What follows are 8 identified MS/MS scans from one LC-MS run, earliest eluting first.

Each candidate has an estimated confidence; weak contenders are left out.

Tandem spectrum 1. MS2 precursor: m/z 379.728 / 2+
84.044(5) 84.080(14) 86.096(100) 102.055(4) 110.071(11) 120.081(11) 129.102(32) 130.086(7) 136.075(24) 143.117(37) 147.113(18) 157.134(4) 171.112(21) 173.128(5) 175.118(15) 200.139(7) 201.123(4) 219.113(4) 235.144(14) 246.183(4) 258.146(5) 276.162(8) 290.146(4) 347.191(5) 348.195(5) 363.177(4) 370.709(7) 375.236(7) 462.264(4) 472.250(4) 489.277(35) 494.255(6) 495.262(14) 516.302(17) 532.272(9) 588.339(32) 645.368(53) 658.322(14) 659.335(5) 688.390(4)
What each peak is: {"175.118": "y1 +R", "276.162": "y2 +T", "375.236": "y3 +V", "489.277": "y4 +N", "588.339": "y5 +V", "645.368": "y6 +G", "171.112": "b2 +LG", "472.250": "y4-NH3", "143.117": "a2", "173.128": "int. VT-CO", "201.123": "int. VT", "86.096": "imm L/I"}
Best candidate: LGVNVTR
Confidence: 0.99
Modified residues: none
Matched intensity: 55%
Source protein: Pyrroline-5-carboxylate reductase (Pycr2, G3HV63)

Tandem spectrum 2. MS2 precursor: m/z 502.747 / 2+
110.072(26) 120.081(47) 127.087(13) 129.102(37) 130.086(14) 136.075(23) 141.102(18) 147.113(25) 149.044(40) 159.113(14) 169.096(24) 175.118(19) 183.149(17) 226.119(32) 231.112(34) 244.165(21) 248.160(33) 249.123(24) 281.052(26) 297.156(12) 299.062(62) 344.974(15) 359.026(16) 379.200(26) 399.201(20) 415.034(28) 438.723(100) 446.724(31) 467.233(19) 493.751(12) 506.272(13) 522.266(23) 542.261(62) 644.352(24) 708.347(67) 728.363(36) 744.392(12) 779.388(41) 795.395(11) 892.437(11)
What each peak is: {"175.118": "y1 +R", "522.266": "y4 +M[Oxidation]VT", "708.347": "y5 +W", "779.388": "y6 +A", "438.723": "y7^2+ +P", "467.233": "y8^2+ +G", "226.119": "b3 +AGP", "297.156": "b4 +A", "644.352": "y5-CH4SO", "493.751": "prec-H2O^2+"}
Best candidate: AGPAWM[Oxidation]VTR
Confidence: 0.90
Modified residues: oxidation on M6
Matched intensity: 31%

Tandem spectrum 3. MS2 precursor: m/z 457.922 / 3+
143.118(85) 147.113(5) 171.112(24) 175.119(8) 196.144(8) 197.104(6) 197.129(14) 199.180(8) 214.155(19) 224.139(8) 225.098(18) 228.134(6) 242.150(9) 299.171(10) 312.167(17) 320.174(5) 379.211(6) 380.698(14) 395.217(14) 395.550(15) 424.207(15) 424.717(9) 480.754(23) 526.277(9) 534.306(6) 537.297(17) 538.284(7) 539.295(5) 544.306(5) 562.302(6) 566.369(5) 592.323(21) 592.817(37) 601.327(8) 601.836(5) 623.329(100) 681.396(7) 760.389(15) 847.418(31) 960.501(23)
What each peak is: {"175.119": "y1 +R", "379.211": "y3 +FG", "526.277": "y4 +F", "623.329": "y5 +P", "312.167": "y5^2+", "760.389": "y6 +H", "380.698": "y6^2+", "847.418": "y7 +S", "960.501": "y8 +I", "480.754": "y8^2+", "537.297": "y9^2+ +I", "601.327": "y10^2+ +Q", "171.112": "b2 +AV", "299.171": "b3 +Q", "592.323": "y10-H2O^2+", "592.817": "y10-NH3^2+", "562.302": "b10-NH3^2+", "143.118": "a2", "197.104": "int. SH-CO", "214.155": "int. QI-CO", "225.098": "int. SH", "228.134": "int. VQ", "242.150": "int. QI"}
Best candidate: AVQIISHPFFGR
Confidence: 0.99
Modified residues: none
Matched intensity: 78%

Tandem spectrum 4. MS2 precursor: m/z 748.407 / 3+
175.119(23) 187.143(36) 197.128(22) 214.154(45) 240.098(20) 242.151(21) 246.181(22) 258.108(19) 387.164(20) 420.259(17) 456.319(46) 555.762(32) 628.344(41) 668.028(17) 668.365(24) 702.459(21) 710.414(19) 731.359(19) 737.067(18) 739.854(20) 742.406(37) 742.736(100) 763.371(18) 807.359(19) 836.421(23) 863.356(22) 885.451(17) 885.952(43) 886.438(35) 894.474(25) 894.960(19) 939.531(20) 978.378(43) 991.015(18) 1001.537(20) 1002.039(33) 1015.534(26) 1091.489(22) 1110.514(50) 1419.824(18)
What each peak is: {"246.181": "y2 +VK", "456.319": "y4 +PL", "702.459": "y6 +FV", "420.259": "y7^2+ +H", "1419.824": "y13", "710.414": "y13^2+", "1001.537": "y18^2+", "668.028": "y18^3+", "242.151": "b2 +QI", "894.474": "b16^2+", "807.359": "b7-NH3", "836.421": "b15-NH3^2+", "885.451": "b16-H2O^2+", "885.952": "b16-NH3^2+", "991.015": "b18-NH3^2+", "214.154": "a2", "742.406": "prec-H2O^3+", "742.736": "prec-NH3^3+", "197.128": "int. PV", "240.098": "int. QE-H2O", "258.108": "int. QE", "668.365": "y18^3+ isotope", "1002.039": "y18^2+ isotope"}
Best candidate: QISQEHTPVALEAHFVPLVK
Confidence: 0.90
Modified residues: none
Matched intensity: 58%
Source protein: Protein phosphatase 2, regulatory subunit A, beta (Ppp2r1b, A0A8C2N0K7)

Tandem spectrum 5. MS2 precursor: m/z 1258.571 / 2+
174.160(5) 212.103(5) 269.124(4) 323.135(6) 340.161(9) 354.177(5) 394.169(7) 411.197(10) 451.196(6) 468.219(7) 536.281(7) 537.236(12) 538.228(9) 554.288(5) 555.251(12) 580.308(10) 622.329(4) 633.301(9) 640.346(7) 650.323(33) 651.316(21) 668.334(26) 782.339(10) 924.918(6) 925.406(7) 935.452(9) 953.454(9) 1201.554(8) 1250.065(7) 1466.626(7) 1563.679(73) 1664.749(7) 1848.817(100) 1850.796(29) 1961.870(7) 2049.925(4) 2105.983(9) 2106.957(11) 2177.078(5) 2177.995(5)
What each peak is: {"580.308": "y4", "1466.626": "y12", "1563.679": "y13 +P", "782.339": "y13^2+", "1848.817": "y16 +PST", "924.918": "y16^2+", "1201.554": "y23^2+", "212.103": "b2 +NP", "269.124": "b3 +G", "340.161": "b4 +A", "411.197": "b5 +A", "468.219": "b6 +G", "555.251": "b7 +S", "668.334": "b8 +L", "323.135": "b4-NH3", "394.169": "b5-NH3", "451.196": "b6-NH3", "537.236": "b7-H2O", "538.228": "b7-NH3", "650.323": "b8-H2O", "651.316": "b8-NH3", "935.452": "b11-H2O", "1250.065": "prec-NH3^2+", "354.177": "int. PGAAG"}
Best candidate: NPGAAGSLPSTPPSAEEEEDELYR
Confidence: 0.99
Modified residues: none
Matched intensity: 76%
Source protein: Induced myeloid leukemia cell differentiation protein Mcl-1 homolog (Mcl1, A0A8C2MG79)

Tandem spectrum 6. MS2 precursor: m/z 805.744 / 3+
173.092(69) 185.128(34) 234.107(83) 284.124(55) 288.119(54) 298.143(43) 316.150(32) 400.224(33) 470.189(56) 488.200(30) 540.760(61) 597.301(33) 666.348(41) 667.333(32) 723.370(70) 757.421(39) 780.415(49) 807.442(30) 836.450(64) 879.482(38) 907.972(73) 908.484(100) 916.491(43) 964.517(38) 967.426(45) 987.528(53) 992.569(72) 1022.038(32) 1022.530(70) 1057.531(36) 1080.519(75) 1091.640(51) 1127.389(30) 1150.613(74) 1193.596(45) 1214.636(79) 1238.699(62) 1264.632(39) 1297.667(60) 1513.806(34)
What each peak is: {"666.348": "y5", "916.491": "y7 +HI", "987.528": "y8 +A", "1214.636": "y10 +NL", "1513.806": "y12 +WL", "757.421": "y12^2+", "907.972": "y15^2+ +SDV", "964.517": "y16^2+ +I", "1022.038": "y17^2+ +D", "1057.531": "y18^2+ +A", "488.200": "b5", "284.124": "b3-H2O", "470.189": "b5-H2O", "173.092": "a2", "288.119": "int. TAD", "316.150": "int. DIS", "1022.530": "y17^2+ isotope"}
Best candidate: EATADISDVWLNLAHIYVEQK
Confidence: 0.90
Modified residues: none
Matched intensity: 41%
Source protein: RNA polymerase-associated protein CTR9 homolog (Ctr9, G3HYL1)

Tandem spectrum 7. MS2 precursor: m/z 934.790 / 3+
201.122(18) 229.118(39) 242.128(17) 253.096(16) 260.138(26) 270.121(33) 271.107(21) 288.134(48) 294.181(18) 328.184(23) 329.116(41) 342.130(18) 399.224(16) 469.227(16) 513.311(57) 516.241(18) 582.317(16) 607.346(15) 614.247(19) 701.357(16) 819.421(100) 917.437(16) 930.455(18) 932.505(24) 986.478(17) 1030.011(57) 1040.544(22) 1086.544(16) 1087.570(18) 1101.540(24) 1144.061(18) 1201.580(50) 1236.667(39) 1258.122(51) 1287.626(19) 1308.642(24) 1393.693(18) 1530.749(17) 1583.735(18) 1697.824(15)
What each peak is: {"294.181": "y2 +FK", "607.346": "y5 +ELA", "819.421": "y7 +PD", "932.505": "y8 +L", "1393.693": "y12", "1530.749": "y13 +H", "930.455": "y16^2+ +SLE", "1030.011": "y18^2+ +AQ", "1086.544": "y19^2+ +I", "1144.061": "y20^2+ +D", "1201.580": "y21^2+ +D", "1258.122": "y22^2+ +I", "1308.642": "y23^2+ +T", "288.134": "b2 +WT", "516.241": "b4 +ID", "270.121": "b2-H2O", "260.138": "a2", "201.122": "int. SL", "229.118": "int. ID", "342.130": "int. PDE"}
Best candidate: WTIDDIAQSLEHC[Carbamidomethyl]TSLLPDELAFK
Confidence: 0.99
Modified residues: carbamidomethylation on C13
Matched intensity: 58%

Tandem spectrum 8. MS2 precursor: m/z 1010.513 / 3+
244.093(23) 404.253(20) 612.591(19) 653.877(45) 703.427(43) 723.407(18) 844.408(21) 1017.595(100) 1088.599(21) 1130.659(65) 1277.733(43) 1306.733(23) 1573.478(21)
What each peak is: {"404.253": "y4", "703.427": "y7 +SIV", "1017.595": "y10 +NSL", "1130.659": "y11 +I", "1277.733": "y12 +F", "244.093": "b2 +DQ", "1088.599": "b10", "844.408": "b8-H2O"}
Best candidate: DQFGLSTILITDDSDMFINSLSIVASVK
Confidence: 0.90
Modified residues: none
Matched intensity: 73%
Source protein: Prenylcysteine oxidase 1 (Pcyox1, G3HXK8)

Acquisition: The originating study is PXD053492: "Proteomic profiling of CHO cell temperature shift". The sample material stems from Cricetulus griseus. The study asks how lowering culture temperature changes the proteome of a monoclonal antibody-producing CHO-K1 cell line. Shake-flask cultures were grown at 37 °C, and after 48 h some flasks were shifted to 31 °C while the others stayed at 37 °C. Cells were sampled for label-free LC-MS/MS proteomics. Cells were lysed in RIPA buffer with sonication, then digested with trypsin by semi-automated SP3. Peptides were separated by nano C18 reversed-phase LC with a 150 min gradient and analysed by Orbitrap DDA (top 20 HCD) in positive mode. Recorded for this sample: strain: CHO-K1 (monoclonal antibody producing); material: cells; medium: SFM-II; treatment: temperature shift to 31 °C. The proteins were cleaved with trypsin. The fragmentation method was HCD, and the measurements were made on Orbitrap Eclipse.